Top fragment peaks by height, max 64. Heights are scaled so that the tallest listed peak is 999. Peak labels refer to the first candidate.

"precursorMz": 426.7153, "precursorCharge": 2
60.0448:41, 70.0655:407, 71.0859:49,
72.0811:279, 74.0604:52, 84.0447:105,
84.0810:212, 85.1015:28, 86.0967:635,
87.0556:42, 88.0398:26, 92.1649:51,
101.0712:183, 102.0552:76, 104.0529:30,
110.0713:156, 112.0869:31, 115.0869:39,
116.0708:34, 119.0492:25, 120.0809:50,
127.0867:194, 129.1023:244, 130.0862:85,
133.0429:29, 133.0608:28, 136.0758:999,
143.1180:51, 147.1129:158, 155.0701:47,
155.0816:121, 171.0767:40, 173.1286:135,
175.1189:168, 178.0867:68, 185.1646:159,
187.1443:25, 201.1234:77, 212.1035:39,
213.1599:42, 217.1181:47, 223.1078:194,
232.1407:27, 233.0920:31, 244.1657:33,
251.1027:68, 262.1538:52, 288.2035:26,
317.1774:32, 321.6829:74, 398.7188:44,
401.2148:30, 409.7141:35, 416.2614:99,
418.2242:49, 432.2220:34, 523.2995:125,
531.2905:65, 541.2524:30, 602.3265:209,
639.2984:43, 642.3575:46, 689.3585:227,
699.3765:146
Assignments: y1 175.1189, y2 288.2035, y3 416.2614, y4 531.2905, y5 602.3265, y6 689.3585, b2 251.1027, b2-18 233.0920, a2 223.1078, immonium S 60.0448, immonium Q-17 84.0447, immonium L/I 86.0967, immonium D 88.0398, immonium Q 101.0712, immonium R-17 112.0869, immonium Y 136.0758
Match: YSADQIR
Match confidence: 99%
Chemical formula: C36H57N11O13
Calculated monoisotopic mass: 851.4137 Da
Error: +2.7 ppm
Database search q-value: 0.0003
From protein: Ubiquitin-protein ligase E3A (Ube3a, O08759)
Protein's organism: Mus musculus

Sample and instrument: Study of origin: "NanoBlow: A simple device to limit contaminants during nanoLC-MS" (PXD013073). The specimen is from Mus musculus. The sample: material: brain tryptic digest; dose: 100 ng peptide injected. Digestion was done with trypsin. Instrument: Q Exactive, HCD.